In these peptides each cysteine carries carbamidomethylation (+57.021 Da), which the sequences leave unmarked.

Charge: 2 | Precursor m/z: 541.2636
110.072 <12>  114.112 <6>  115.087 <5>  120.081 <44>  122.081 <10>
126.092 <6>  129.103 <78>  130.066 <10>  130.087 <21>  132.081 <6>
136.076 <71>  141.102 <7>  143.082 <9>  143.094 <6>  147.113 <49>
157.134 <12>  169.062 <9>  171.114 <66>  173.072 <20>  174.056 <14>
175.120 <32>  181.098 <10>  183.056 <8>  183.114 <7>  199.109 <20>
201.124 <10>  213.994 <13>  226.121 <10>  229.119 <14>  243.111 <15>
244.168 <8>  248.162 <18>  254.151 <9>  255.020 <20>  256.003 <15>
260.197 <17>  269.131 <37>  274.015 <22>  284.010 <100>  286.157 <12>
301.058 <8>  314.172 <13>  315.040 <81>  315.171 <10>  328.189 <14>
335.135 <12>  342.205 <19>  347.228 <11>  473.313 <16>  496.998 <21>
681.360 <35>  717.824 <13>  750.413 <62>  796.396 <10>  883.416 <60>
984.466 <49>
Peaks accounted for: {"y1 +K": 147.113, "y2 +T": 248.162, "y3 +V": 347.228, "y6 +GNY": 681.360, "y8 +SD": 883.416, "y9 +T": 984.466, "b2 +PT": 199.109, "y1-H2O": 129.103, "y1-NH3": 130.087, "b2-H2O": 181.098, "a2": 171.114, "internal GNY": 335.135, "immonium Y": 136.076}
Proposed sequence: PTSDGNYVTK, very high, 99%
Chemical formula: C46H72N12O18 | Bond coverage: 6 of 9 | From protein: DNA polymerase alpha catalytic subunit (POLA1, P09884) | Protein positions: 1062-1071 | Neutral mass: 1080.513 Da | Order not fixed by the main ion series: S3-D4, G5-Y7

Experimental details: The biological source of the sample is Homo sapiens. Which fragmentation method? HCD.